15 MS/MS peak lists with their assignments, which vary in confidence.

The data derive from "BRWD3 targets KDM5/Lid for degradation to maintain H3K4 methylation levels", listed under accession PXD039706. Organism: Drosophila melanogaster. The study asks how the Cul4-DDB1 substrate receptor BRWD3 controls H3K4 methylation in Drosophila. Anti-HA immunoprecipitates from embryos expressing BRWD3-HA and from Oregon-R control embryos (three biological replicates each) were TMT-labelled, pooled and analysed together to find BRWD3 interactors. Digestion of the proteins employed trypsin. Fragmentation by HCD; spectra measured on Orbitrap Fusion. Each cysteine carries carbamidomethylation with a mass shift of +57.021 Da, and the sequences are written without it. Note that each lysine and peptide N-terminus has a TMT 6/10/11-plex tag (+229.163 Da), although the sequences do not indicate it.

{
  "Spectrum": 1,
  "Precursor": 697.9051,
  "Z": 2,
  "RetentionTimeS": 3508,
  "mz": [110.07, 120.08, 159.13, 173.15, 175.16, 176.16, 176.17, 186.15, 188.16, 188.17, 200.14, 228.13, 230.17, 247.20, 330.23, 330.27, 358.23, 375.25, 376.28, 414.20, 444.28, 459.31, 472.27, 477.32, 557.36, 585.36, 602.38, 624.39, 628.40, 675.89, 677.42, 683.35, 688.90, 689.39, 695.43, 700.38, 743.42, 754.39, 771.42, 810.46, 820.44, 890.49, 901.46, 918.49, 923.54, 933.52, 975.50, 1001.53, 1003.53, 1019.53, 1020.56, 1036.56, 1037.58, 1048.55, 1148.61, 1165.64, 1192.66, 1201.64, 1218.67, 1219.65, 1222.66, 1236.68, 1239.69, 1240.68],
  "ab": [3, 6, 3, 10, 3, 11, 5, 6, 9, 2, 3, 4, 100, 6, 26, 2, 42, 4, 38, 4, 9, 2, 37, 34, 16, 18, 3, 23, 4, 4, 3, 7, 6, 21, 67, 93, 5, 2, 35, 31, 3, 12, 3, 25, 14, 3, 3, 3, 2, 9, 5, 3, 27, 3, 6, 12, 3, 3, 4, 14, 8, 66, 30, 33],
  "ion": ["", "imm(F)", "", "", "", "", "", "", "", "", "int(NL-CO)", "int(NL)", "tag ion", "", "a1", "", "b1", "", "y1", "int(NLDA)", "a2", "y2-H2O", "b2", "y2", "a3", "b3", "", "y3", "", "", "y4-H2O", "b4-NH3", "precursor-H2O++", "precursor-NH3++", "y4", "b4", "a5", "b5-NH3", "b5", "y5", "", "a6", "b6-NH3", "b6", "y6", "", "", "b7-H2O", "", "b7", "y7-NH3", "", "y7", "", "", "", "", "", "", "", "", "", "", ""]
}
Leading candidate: QNLDAFTK
Estimated confidence: confident, 99%
Next best: -
Calculated monoisotopic mass: 1393.7971 Da | Measured neutral mass: 1393.796 Da | Residues whose order the peaks leave open: none

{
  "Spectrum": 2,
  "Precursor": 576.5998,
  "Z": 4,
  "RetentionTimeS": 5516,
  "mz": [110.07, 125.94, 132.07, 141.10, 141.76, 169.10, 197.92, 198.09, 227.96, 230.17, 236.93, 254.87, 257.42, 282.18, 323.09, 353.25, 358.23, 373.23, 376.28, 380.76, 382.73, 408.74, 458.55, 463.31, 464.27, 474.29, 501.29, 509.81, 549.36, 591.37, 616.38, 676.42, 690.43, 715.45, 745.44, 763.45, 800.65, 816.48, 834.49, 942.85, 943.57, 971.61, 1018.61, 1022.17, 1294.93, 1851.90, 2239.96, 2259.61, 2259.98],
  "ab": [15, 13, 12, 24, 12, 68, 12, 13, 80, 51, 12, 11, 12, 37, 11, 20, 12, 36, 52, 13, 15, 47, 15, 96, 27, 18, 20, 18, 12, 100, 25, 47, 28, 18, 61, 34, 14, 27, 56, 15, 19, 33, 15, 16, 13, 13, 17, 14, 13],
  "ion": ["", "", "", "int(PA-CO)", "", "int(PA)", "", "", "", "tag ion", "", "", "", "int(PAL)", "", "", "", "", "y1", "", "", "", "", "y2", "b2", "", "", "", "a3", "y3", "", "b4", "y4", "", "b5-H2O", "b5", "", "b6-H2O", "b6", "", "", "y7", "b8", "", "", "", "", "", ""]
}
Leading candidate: YALVSAIAASGVPALVQSK
Estimated confidence: confident, 99%
Next best: -
Calculated monoisotopic mass: 2302.3666 Da | Measured neutral mass: 2302.370 Da | Residues whose order the peaks leave open: Y1-A2, L3-V4, I7-A8, A9-V12, P13-L15

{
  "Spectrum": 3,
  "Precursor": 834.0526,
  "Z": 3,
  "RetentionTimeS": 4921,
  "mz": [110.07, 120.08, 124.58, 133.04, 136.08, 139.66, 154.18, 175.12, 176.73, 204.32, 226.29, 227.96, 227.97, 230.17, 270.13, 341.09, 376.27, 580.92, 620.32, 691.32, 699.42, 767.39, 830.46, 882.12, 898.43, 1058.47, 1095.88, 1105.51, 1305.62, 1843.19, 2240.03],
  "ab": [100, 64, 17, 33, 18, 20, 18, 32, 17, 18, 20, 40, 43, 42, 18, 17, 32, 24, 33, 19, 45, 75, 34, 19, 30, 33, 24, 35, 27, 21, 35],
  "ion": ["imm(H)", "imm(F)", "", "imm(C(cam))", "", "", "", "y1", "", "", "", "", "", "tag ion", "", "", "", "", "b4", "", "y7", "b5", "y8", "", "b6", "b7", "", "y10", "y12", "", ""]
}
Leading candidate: GFGEFMCHSLCDMPAATALR
Estimated confidence: fairly confident, 90%
Next best: -
Calculated monoisotopic mass: 2499.1370 Da | Measured neutral mass: 2499.136 Da | Residues whose order the peaks leave open: G1-E4, S9-L10, C11-D12, P14-L19

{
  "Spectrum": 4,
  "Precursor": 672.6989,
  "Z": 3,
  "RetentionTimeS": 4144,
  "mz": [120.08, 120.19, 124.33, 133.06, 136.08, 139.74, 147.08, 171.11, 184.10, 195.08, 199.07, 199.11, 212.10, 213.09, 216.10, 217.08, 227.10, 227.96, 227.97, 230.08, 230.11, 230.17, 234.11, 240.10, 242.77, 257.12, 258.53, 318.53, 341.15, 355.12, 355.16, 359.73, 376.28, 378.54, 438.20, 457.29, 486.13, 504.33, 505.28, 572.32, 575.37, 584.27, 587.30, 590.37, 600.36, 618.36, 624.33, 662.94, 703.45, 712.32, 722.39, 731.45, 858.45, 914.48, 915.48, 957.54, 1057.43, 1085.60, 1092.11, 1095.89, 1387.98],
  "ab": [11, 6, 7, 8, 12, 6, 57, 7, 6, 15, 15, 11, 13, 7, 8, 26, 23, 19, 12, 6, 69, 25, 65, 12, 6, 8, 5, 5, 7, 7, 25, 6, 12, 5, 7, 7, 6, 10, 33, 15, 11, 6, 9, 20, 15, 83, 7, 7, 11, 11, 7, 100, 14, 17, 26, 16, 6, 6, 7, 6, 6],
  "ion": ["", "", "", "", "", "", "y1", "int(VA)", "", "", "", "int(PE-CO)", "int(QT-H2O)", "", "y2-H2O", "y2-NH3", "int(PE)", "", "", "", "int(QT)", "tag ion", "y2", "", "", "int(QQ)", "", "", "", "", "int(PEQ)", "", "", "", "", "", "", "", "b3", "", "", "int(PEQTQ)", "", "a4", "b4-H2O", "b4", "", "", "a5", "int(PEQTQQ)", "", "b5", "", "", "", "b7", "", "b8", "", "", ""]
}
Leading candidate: STSLLPEQTQQVAAVSQ
Estimated confidence: fairly confident, 90%
Next best: -
Calculated monoisotopic mass: 2015.0738 Da | Measured neutral mass: 2015.075 Da | Residues whose order the peaks leave open: S1-S3, P6-E7, T9-V15

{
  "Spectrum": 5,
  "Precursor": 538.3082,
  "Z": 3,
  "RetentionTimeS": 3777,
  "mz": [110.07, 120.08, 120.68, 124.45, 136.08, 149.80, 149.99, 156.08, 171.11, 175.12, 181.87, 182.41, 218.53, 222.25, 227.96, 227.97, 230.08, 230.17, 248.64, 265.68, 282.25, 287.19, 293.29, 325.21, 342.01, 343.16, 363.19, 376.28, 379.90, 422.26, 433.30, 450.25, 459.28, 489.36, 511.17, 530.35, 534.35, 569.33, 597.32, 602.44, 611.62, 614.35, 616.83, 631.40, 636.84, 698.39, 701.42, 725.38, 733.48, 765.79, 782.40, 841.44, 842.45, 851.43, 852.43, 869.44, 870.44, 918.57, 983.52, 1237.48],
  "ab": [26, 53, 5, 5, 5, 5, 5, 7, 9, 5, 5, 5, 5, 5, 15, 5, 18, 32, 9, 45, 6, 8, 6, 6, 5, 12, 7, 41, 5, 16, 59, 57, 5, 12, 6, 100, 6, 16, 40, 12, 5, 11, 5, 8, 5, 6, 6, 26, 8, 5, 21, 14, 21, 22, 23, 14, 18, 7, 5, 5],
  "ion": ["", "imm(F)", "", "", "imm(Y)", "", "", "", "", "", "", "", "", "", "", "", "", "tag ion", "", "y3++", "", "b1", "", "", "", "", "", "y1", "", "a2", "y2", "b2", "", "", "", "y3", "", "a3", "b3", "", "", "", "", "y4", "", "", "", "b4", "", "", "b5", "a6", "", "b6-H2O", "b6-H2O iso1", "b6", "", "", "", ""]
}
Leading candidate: GYFQGSLTPGK
Estimated confidence: confident, 99%
Next best: -
Calculated monoisotopic mass: 1611.9026 Da | Measured neutral mass: 1611.903 Da | Residues whose order the peaks leave open: none

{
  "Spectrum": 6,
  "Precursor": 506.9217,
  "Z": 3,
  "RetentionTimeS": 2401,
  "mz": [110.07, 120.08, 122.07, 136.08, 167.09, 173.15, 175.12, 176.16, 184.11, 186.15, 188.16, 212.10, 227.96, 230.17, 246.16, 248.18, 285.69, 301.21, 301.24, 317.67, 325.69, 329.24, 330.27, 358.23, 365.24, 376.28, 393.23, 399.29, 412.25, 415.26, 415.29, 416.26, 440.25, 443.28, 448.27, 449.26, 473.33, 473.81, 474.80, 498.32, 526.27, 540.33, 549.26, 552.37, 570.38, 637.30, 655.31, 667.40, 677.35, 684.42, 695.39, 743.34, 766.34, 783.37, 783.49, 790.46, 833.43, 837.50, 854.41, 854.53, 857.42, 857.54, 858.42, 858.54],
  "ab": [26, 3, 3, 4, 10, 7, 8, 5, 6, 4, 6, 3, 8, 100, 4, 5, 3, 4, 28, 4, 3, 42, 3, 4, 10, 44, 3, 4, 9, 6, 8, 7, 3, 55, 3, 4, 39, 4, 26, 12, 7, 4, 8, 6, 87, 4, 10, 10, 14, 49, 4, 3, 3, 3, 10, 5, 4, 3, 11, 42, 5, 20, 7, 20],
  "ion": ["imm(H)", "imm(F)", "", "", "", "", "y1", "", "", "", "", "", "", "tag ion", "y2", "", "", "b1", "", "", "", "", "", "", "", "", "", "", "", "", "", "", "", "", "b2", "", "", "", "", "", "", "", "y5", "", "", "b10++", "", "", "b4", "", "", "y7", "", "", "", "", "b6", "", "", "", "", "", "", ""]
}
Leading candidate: AFNDVGHSSEAR
Estimated confidence: fairly confident, 90%
Next best: -
Calculated monoisotopic mass: 1517.7426 Da | Measured neutral mass: 1517.743 Da | Residues whose order the peaks leave open: N3-D4, S8-E10

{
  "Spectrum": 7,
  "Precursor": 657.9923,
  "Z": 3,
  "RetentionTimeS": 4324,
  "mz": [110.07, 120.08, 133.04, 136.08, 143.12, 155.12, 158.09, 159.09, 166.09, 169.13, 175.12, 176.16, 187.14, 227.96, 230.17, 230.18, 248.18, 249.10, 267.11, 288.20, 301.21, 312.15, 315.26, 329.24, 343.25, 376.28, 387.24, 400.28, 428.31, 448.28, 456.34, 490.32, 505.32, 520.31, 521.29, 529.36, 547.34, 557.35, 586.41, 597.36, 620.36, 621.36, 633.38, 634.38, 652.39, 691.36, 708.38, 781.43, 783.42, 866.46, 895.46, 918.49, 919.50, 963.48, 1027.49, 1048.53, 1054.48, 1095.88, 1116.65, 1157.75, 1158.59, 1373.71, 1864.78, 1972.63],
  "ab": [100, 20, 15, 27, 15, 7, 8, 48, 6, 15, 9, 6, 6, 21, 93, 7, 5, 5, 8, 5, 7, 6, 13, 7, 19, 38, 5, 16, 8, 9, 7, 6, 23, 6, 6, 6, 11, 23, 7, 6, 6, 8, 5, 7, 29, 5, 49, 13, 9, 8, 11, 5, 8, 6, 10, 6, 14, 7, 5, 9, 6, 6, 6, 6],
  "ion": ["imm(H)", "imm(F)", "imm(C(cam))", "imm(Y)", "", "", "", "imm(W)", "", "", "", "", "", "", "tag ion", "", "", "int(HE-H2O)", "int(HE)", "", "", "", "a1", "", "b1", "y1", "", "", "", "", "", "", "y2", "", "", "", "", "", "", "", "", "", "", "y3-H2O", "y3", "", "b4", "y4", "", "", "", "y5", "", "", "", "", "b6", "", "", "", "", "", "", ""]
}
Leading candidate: IYSDWCHEFEK
Estimated confidence: confident, 99%
Next best: -
Calculated monoisotopic mass: 1970.9602 Da | Measured neutral mass: 1970.955 Da | Residues whose order the peaks leave open: Y2-D4, W5-C6

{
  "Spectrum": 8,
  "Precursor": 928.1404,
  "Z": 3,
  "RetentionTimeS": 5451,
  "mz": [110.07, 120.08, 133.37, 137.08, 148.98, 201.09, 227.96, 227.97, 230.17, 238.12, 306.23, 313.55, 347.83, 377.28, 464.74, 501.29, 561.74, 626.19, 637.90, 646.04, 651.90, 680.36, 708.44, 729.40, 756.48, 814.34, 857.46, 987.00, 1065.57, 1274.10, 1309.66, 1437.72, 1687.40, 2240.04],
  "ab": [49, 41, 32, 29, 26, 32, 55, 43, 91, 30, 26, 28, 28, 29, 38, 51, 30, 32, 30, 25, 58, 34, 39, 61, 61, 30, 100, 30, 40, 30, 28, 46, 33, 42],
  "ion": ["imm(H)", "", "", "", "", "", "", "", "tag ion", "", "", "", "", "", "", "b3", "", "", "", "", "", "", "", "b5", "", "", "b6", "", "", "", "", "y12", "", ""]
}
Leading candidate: GVDLDQLLDM(ox)PNNQLVELMHSR
Estimated confidence: tentative, 50%
Next best: GVDLDQLLDMPNNQLVELM(ox)HSR [doubtful, 10%]
The peaks do not settle the modification site.
Measured neutral mass: 2781.399 Da

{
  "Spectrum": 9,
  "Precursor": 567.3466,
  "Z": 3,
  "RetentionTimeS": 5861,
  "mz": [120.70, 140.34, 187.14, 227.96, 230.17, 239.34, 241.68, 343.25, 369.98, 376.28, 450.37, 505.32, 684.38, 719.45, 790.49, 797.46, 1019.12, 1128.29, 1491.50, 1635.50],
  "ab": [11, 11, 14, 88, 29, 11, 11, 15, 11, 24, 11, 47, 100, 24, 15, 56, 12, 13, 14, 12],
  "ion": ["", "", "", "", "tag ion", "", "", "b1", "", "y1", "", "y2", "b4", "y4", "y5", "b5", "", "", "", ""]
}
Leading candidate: LPEDLLATLEK
Estimated confidence: confident, 99%
Next best: -
Calculated monoisotopic mass: 1699.0173 Da | Measured neutral mass: 1699.018 Da | Residues whose order the peaks leave open: P2-D4, T8-L9

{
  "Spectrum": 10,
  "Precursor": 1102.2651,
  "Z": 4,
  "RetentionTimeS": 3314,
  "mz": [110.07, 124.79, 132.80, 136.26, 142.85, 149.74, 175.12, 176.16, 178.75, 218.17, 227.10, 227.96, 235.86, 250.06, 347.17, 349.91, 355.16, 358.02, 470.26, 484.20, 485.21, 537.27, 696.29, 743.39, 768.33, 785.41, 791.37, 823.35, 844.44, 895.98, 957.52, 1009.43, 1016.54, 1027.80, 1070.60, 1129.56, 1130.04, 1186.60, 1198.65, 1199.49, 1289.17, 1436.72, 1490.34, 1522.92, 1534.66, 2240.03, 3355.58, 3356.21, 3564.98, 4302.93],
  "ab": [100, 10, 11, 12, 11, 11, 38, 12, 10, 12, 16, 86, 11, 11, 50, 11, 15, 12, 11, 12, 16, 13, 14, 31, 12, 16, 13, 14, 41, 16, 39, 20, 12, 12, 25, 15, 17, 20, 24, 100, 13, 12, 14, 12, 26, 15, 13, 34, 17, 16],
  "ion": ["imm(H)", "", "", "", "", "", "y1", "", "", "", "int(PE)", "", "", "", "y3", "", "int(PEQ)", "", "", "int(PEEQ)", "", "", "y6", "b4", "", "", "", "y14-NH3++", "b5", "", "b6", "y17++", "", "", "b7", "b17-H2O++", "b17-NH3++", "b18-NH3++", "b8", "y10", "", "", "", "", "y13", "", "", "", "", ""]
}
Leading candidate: QQQETLLQENQQHPEQSLPEEQPTHPNYEAYDGDR
Estimated confidence: fairly confident, 90%
Next best: -
Calculated monoisotopic mass: 4405.0322 Da | Measured neutral mass: 4405.031 Da | Residues whose order the peaks leave open: Q1-E4, E9-L18, P19-Q22, P23-H25, P26-E29, A30-D32, G33-D34

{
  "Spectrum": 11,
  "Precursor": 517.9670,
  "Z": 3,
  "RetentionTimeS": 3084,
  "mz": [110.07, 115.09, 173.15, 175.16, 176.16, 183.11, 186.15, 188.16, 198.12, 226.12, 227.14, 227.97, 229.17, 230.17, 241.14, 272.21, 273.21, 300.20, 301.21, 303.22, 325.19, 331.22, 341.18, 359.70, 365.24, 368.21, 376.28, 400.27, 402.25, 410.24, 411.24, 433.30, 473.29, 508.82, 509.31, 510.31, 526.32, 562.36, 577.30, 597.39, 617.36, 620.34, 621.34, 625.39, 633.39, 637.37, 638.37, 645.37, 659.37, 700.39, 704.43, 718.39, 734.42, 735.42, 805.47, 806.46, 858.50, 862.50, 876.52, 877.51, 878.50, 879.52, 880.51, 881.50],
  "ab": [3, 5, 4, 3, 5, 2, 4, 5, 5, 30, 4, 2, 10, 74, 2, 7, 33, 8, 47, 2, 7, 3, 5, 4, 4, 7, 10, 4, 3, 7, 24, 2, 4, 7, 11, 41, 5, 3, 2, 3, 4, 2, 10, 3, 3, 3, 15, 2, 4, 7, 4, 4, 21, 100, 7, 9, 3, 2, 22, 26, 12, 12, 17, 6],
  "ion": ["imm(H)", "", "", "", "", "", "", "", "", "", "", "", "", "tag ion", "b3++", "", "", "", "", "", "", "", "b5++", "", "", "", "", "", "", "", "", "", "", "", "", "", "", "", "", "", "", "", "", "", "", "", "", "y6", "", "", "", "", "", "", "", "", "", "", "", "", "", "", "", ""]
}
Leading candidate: GGHAELLINTAAR
Estimated confidence: tentative, 45%
Next best: -
Measured neutral mass: 1550.879 Da

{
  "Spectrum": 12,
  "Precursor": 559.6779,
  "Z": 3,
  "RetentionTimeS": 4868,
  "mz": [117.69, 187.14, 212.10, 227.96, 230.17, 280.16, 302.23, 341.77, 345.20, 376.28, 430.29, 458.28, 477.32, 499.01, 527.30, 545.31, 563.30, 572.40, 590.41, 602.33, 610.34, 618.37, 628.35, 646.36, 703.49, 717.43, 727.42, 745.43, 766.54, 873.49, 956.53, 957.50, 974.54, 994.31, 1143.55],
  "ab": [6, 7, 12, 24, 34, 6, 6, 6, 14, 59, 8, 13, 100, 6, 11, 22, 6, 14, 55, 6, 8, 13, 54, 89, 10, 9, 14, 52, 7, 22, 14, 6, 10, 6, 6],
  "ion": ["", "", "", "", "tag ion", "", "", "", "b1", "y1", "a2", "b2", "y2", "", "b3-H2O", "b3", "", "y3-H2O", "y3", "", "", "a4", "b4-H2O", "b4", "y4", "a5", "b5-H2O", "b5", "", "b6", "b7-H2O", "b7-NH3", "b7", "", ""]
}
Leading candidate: DLSTVQTLLTK
Estimated confidence: confident, 99%
Next best: -
Calculated monoisotopic mass: 1676.0126 Da | Measured neutral mass: 1676.012 Da | Residues whose order the peaks leave open: none

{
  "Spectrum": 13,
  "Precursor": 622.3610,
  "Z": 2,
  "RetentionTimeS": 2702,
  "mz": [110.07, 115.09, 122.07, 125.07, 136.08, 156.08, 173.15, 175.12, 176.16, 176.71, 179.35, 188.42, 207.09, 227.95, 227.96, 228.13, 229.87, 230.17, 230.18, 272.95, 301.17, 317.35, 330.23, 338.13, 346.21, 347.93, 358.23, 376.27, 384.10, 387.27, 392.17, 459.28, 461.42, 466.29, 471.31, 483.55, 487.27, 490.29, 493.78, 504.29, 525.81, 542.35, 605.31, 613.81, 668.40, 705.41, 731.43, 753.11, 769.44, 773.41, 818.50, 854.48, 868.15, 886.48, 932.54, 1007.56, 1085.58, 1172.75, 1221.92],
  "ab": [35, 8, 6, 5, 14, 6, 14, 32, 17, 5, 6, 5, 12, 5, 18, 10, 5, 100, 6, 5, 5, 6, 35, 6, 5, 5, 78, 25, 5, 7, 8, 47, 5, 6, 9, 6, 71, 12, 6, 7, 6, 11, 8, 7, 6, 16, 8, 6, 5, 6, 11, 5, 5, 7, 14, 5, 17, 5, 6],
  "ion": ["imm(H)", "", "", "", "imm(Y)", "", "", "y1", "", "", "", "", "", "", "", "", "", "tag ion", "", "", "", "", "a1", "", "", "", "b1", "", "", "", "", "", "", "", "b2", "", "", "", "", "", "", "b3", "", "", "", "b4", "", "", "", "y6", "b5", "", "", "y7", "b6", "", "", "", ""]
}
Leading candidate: QLAYINHR
Estimated confidence: confident, 99%
Next best: -
Calculated monoisotopic mass: 1242.7036 Da | Measured neutral mass: 1242.707 Da | Residues whose order the peaks leave open: none

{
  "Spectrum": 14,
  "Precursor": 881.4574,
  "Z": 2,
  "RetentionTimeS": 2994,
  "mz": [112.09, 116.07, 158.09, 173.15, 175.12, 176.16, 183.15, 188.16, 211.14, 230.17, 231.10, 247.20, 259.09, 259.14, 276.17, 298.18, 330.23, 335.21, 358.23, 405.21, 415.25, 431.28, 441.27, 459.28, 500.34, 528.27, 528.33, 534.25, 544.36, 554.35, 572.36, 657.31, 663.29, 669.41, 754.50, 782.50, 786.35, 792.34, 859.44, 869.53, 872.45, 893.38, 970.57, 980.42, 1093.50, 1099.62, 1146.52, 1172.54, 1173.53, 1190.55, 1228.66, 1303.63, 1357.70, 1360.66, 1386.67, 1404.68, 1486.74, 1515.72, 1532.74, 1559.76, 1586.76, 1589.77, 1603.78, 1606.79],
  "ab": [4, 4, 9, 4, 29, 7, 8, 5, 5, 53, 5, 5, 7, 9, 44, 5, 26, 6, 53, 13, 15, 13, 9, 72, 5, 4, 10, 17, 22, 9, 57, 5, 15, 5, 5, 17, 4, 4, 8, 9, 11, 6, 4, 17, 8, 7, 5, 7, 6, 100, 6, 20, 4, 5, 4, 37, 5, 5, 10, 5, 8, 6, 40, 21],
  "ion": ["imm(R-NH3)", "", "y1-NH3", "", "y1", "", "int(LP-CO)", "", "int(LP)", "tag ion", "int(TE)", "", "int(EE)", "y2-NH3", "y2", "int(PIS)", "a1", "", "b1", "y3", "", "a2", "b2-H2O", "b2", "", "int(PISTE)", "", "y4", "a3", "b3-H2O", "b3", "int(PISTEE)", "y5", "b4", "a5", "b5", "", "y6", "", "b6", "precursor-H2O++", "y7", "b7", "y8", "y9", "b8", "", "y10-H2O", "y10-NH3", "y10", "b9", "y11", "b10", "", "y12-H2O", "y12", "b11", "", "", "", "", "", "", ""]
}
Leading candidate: QTLPISTEEEETR
Estimated confidence: confident, 99%
Next best: -
Calculated monoisotopic mass: 1760.8995 Da | Measured neutral mass: 1760.900 Da | Residues whose order the peaks leave open: none

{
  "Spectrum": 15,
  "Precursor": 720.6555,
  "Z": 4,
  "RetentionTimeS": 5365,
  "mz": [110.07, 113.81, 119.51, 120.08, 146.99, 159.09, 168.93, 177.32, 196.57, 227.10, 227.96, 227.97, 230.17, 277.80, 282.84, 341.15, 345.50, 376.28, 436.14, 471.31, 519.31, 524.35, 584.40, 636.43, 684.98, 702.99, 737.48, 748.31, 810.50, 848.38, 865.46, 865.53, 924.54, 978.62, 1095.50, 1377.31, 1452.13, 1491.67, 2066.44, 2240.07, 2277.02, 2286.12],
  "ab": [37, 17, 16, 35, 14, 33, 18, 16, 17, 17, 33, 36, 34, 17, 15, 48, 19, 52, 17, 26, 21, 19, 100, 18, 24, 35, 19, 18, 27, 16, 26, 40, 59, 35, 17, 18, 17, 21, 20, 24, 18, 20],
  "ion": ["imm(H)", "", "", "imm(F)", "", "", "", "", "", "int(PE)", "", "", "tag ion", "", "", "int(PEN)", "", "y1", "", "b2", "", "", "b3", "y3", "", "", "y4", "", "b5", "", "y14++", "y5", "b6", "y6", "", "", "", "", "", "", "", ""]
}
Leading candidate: QLLPENLLAAADGNDHIQTIFK
Estimated confidence: fairly confident, 90%
Next best: -
Calculated monoisotopic mass: 2878.5958 Da | Measured neutral mass: 2878.593 Da | Residues whose order the peaks leave open: Q1-L2, P4-E5, A9-H16, I20-F21